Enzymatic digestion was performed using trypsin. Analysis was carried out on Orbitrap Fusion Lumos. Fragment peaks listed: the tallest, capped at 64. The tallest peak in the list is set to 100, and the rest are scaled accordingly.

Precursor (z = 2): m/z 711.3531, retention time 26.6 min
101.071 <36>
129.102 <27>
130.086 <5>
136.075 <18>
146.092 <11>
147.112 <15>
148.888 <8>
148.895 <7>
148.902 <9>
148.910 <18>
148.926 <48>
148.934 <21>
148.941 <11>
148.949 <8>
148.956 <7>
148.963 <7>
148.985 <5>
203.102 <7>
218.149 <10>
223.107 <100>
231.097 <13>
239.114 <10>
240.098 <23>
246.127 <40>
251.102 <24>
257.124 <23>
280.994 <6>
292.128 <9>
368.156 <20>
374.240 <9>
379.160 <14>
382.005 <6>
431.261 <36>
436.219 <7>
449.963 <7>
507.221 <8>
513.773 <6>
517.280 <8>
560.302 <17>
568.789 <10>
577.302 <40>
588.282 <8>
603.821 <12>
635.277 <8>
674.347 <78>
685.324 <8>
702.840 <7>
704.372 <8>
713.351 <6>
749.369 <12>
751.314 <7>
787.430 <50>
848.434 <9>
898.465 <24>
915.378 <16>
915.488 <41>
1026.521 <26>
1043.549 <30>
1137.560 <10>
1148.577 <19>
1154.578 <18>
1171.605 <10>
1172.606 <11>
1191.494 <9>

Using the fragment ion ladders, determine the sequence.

The 2+ precursor ion, m/z 711.3531, has neutral mass 1420.692 Da.

We read the y series from the C-terminus, starting from water plus a proton (19.018):
y1 147.112: +128.094 = K
y? 374.240: +227.128 = possibly A + R, or L/I + N, or Q + V (order not shown)
y? 431.261: +57.021 = G
y? 560.302: +129.041 = E
y? 674.347: +114.045 = N
y? 787.430: +113.083 = L/I
y? 915.488: +128.058 = Q
y? 1043.549: +128.061 = Q
y? 1171.605: +128.056 = Q
Mass difference, last y ion to MH+: 250.09 = possibly S + Y (order not shown)

The b-ion series, read from the N-terminus, with a start of 1.007 (one proton):
b2 251.102: +250.095 = possibly S + Y (order not shown)
b3 379.160: +128.058 = Q
b4 507.221: +128.061 = Q
b5 635.277: +128.056 = Q

Partial sequence: [250.095]QQQLNEG[227.128]K. Read L as L or I.

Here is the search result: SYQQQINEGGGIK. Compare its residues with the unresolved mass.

250.095 = SY (calculated 250.095)
227.128 = GGI (calculated 227.127)
Total: 1420.695 Da calculated, 1420.692 Da from the precursor.

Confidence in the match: secure
Labelled peaks: 101.071 (imm. Q); 129.102 (y1-18); 130.086 (y1-17); 136.075 (imm. Y); 147.112 (y1); 223.107 (a2); 251.102 (b2); 257.124 (internal-QQ); 292.128 (internal-YQ); 374.240 (y4); 379.160 (b3); 431.261 (y5); 507.221 (b4); 560.302 (y6); 577.302 (y11-18^2+); 635.277 (b5); 674.347 (y7); 702.840 (precursor-17^2+); 787.430 (y8); 898.465 (y9-17); 915.488 (y9); 1026.521 (y10-17); 1043.549 (y10); 1154.578 (y11-17); 1171.605 (y11); 1172.606 (y11 iso1)